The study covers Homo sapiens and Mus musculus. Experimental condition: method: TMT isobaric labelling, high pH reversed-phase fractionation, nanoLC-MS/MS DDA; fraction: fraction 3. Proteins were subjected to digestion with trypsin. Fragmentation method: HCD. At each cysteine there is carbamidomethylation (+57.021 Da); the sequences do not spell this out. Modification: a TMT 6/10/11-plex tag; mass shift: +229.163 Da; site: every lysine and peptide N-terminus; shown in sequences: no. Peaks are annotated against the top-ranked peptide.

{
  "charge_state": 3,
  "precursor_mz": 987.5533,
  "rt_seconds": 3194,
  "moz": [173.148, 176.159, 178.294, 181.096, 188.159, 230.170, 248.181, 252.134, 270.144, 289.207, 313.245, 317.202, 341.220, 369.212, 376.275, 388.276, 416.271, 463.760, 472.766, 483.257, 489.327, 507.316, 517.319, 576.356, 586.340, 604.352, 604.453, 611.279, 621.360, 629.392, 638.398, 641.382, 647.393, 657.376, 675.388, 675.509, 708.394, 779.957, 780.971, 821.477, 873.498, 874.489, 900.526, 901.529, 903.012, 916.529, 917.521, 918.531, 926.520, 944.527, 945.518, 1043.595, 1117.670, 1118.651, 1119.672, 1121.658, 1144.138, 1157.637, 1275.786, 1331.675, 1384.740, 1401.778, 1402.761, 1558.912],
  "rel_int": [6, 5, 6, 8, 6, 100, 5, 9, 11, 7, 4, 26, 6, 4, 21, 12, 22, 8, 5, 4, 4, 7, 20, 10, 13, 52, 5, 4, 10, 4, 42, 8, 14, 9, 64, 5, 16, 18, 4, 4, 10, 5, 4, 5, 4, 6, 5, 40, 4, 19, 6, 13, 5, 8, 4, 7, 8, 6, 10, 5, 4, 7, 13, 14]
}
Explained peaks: 376.275 y1 +K, 507.316 y2 +M, 621.360 y3 +N, 708.394 y4 +S, 821.477 y5 +L, 918.531 y6 +P, 1275.786 y7 +K, 638.398 y7^2, 1558.912 y10 +PAD, 779.957 y10^2, 317.202 b1 +S, 416.271 b2 +V, 517.319 b3 +T, 604.352 b4 +S, 675.388 b5 +A, 873.498 b7 +PT, 944.527 b8 +A, 1043.595 b9 +V, 1157.637 b10 +N, 900.526 y6-H2O, 629.392 y7-H2O^2, 586.340 b4-H2O, 657.376 b5-H2O, 926.520 b8-H2O, 1384.740 b13-H2O, 289.207 a1, 388.276 a2, 489.327 a3, 576.356 a4, 647.393 a5, 916.529 a8, 252.134 int. APT-H2O, 270.144 int. APT, 369.212 int. PTAV, 483.257 int. PTAVN, 641.382 int. PADK, 230.170 tag ion
Top hit: SVTSAPTAVNSSAPADKPLSNMK
Estimated probability: 0.99
Mods: only the fixed ones
Formula: C119[13C]12H221N30[15N]3O41S
Precursor error: +4.2 ppm
Cleavages seen: 17 of 22
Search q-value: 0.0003
Protein: Poly [ADP-ribose] polymerase 1 (Parp1, P11103)
Protein's organism: Mus musculus
Precursor neutral mass: 2959.638 Da
Cleavage: one end was not made by the enzyme
Order not shown by the fragments: P6-T7, S11-A13, P14-D16